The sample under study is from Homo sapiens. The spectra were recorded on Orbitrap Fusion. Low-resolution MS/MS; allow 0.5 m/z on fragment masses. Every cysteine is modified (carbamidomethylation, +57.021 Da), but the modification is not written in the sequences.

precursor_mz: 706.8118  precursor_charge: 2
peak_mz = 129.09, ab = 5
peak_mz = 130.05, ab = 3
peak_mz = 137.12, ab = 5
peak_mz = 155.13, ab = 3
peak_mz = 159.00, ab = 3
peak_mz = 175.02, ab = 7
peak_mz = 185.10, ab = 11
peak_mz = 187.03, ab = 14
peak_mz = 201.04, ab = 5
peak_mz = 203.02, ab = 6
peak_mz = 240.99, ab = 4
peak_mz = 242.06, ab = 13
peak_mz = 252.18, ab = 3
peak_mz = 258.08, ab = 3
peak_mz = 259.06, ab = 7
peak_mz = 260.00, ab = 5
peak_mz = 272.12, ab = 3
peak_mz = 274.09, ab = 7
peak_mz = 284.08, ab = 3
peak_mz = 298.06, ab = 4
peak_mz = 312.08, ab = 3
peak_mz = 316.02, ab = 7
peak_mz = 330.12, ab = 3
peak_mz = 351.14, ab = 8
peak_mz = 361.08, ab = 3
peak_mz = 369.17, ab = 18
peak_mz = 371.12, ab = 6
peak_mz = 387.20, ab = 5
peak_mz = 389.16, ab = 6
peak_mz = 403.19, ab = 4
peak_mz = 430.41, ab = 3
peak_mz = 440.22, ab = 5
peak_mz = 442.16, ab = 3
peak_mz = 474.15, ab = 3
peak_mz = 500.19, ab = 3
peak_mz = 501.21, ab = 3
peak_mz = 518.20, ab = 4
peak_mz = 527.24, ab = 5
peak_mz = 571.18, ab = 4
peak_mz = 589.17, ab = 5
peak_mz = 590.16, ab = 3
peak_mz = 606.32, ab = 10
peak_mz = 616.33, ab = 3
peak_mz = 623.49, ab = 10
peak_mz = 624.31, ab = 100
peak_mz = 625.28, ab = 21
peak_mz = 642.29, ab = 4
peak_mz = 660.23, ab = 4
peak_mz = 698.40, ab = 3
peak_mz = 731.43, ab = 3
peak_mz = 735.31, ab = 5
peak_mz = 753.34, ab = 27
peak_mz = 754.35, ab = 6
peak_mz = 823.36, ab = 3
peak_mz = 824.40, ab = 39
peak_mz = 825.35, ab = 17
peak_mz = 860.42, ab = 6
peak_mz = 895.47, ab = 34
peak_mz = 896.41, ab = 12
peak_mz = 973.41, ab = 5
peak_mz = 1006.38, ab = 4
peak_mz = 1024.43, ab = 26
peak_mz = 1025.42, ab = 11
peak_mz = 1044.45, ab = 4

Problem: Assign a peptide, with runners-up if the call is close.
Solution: {"DSGEEAAEPSAPSR(+10.01)": "very high"}

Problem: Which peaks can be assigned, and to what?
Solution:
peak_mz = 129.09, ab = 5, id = none
peak_mz = 130.05, ab = 3, id = none
peak_mz = 137.12, ab = 5, id = none
peak_mz = 155.13, ab = 3, id = none
peak_mz = 159.00, ab = 3, id = none
peak_mz = 175.02, ab = 7, id = a2
peak_mz = 185.10, ab = 11, id = y1
peak_mz = 187.03, ab = 14, id = none
peak_mz = 201.04, ab = 5, id = none
peak_mz = 203.02, ab = 6, id = b2
peak_mz = 240.99, ab = 4, id = none
peak_mz = 242.06, ab = 13, id = b3-H2O
peak_mz = 252.18, ab = 3, id = none
peak_mz = 258.08, ab = 3, id = none
peak_mz = 259.06, ab = 7, id = none
peak_mz = 260.00, ab = 5, id = none
peak_mz = 272.12, ab = 3, id = y2
peak_mz = 274.09, ab = 7, id = none
peak_mz = 284.08, ab = 3, id = none
peak_mz = 298.06, ab = 4, id = none
peak_mz = 312.08, ab = 3, id = none
peak_mz = 316.02, ab = 7, id = none
peak_mz = 330.12, ab = 3, id = none
peak_mz = 351.14, ab = 8, id = y3-H2O
peak_mz = 361.08, ab = 3, id = a4
peak_mz = 369.17, ab = 18, id = y3
peak_mz = 371.12, ab = 6, id = b4-H2O
peak_mz = 387.20, ab = 5, id = none
peak_mz = 389.16, ab = 6, id = b4
peak_mz = 403.19, ab = 4, id = none
peak_mz = 430.41, ab = 3, id = none
peak_mz = 440.22, ab = 5, id = y4
peak_mz = 442.16, ab = 3, id = none
peak_mz = 474.15, ab = 3, id = none
peak_mz = 500.19, ab = 3, id = b5-H2O
peak_mz = 501.21, ab = 3, id = none
peak_mz = 518.20, ab = 4, id = b5
peak_mz = 527.24, ab = 5, id = y5
peak_mz = 571.18, ab = 4, id = b6-H2O
peak_mz = 589.17, ab = 5, id = b6
peak_mz = 590.16, ab = 3, id = none
peak_mz = 606.32, ab = 10, id = y6-H2O
peak_mz = 616.33, ab = 3, id = none
peak_mz = 623.49, ab = 10, id = none
peak_mz = 624.31, ab = 100, id = y6
peak_mz = 625.28, ab = 21, id = y6 M+1
peak_mz = 642.29, ab = 4, id = b7-H2O
peak_mz = 660.23, ab = 4, id = b7
peak_mz = 698.40, ab = 3, id = none
peak_mz = 731.43, ab = 3, id = none
peak_mz = 735.31, ab = 5, id = y7-H2O
peak_mz = 753.34, ab = 27, id = y7
peak_mz = 754.35, ab = 6, id = y7 M+1
peak_mz = 823.36, ab = 3, id = none
peak_mz = 824.40, ab = 39, id = y8
peak_mz = 825.35, ab = 17, id = y8 M+1
peak_mz = 860.42, ab = 6, id = none
peak_mz = 895.47, ab = 34, id = y9
peak_mz = 896.41, ab = 12, id = y9 M+1
peak_mz = 973.41, ab = 5, id = b10
peak_mz = 1006.38, ab = 4, id = y10-H2O
peak_mz = 1024.43, ab = 26, id = y10
peak_mz = 1025.42, ab = 11, id = y10 M+1
peak_mz = 1044.45, ab = 4, id = b11

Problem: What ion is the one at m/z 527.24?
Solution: The signal at m/z 527.24 corresponds to y5, namely the last 5 residues (SAPSR), charge 1+.

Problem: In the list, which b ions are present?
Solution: b2, b4, b5, b6, b7, b10 and b11.